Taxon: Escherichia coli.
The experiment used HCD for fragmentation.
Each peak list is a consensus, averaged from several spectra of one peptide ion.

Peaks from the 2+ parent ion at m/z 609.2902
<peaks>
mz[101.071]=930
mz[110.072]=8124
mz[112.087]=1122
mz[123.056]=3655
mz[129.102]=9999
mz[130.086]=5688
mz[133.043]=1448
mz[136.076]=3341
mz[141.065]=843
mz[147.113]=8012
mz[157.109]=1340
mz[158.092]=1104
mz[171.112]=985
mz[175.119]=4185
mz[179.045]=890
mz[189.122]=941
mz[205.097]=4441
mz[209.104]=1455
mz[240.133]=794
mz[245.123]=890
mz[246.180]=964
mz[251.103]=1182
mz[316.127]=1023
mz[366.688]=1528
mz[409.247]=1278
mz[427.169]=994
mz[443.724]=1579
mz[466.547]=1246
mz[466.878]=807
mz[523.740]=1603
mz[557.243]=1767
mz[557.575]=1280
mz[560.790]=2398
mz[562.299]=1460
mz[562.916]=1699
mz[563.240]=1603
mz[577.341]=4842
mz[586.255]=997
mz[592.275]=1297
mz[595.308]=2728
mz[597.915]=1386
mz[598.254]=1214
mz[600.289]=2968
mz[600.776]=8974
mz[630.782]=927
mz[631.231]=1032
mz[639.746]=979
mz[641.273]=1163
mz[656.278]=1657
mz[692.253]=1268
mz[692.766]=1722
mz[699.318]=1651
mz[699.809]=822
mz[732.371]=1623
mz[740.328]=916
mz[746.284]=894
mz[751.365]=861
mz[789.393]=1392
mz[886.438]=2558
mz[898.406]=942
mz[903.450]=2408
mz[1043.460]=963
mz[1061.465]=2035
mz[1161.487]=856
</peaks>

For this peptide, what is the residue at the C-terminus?
Arginine, i.e. R.

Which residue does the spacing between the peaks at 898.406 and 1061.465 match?
The gap is 163.059, which matches tyrosine (Y), residue mass 163.063.

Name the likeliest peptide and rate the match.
{"RYLEYC[Carbamidomethyl]ASR": 0.99}

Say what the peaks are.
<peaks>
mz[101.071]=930 [unknown]
mz[110.072]=8124 [unknown]
mz[112.087]=1122 [Imm-R-NH3]
mz[123.056]=3655 [unknown]
mz[129.102]=9999 [unknown]
mz[130.086]=5688 [unknown]
mz[133.043]=1448 [Imm-C(cam)]
mz[136.076]=3341 [Imm-Y]
mz[141.065]=843 [unknown]
mz[147.113]=8012 [unknown]
mz[157.109]=1340 [y1-H2O]
mz[158.092]=1104 [y1-NH3]
mz[171.112]=985 [unknown]
mz[175.119]=4185 [y1]
mz[179.045]=890 [unknown]
mz[189.122]=941 [unknown]
mz[205.097]=4441 [unknown]
mz[209.104]=1455 [unknown]
mz[240.133]=794 [unknown]
mz[245.123]=890 [y2-NH3]
mz[246.180]=964 [unknown]
mz[251.103]=1182 [unknown]
mz[316.127]=1023 [unknown]
mz[366.688]=1528 [unknown]
mz[409.247]=1278 [unknown]
mz[427.169]=994 [unknown]
mz[443.724]=1579 [unknown]
mz[466.547]=1246 [unknown]
mz[466.878]=807 [unknown]
mz[523.740]=1603 [unknown]
mz[557.243]=1767 [unknown]
mz[557.575]=1280 [unknown]
mz[560.790]=2398 [unknown]
mz[562.299]=1460 [b4]
mz[562.916]=1699 [unknown]
mz[563.240]=1603 [unknown]
mz[577.341]=4842 [unknown]
mz[586.255]=997 [unknown]
mz[592.275]=1297 [unknown]
mz[595.308]=2728 [unknown]
mz[597.915]=1386 [unknown]
mz[598.254]=1214 [unknown]
mz[600.289]=2968 [precursor-H2O++]
mz[600.776]=8974 [precursor-NH3++]
mz[630.782]=927 [unknown]
mz[631.231]=1032 [unknown]
mz[639.746]=979 [unknown]
mz[641.273]=1163 [unknown]
mz[656.278]=1657 [y5]
mz[692.253]=1268 [unknown]
mz[692.766]=1722 [unknown]
mz[699.318]=1651 [unknown]
mz[699.809]=822 [unknown]
mz[732.371]=1623 [unknown]
mz[740.328]=916 [unknown]
mz[746.284]=894 [unknown]
mz[751.365]=861 [unknown]
mz[789.393]=1392 [unknown]
mz[886.438]=2558 [unknown]
mz[898.406]=942 [y7]
mz[903.450]=2408 [unknown]
mz[1043.460]=963 [b8]
mz[1061.465]=2035 [y8]
mz[1161.487]=856 [unknown]
</peaks>